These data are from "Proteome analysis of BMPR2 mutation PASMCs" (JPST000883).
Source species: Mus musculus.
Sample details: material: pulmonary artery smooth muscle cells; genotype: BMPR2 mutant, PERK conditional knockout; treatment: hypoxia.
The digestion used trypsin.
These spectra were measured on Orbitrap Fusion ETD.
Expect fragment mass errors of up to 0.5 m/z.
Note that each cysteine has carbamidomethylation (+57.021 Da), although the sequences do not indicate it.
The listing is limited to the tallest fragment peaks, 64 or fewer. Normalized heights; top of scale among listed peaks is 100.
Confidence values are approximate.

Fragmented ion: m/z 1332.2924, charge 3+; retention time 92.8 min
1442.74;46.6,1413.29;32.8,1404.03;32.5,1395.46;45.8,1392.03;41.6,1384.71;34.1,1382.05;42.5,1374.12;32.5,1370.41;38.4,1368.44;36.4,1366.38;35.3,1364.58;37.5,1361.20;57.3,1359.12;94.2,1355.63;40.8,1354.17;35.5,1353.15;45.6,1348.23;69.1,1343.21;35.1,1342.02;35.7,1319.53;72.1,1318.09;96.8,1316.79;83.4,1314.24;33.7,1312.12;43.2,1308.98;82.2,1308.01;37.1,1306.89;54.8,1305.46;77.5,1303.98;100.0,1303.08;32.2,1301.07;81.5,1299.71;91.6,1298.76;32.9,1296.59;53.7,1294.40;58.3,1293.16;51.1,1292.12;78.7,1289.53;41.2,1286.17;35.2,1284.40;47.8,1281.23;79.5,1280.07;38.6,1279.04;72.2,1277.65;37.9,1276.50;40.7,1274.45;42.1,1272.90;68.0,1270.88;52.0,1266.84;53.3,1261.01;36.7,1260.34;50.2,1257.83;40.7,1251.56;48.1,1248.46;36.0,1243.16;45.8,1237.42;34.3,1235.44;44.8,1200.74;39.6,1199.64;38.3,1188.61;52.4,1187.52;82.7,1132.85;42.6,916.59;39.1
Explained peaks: 1235.44 -> y22++, 1374.12 -> y24++
Putative peptide: TLSAISSSTDPTSYDGFGPFMPGFETIPYN[Deamidated]DLPALER
Assignment confidence: 0.45
Other possibilities: anything else (prob. 0.55)
Measured neutral mass: 3993.855 Da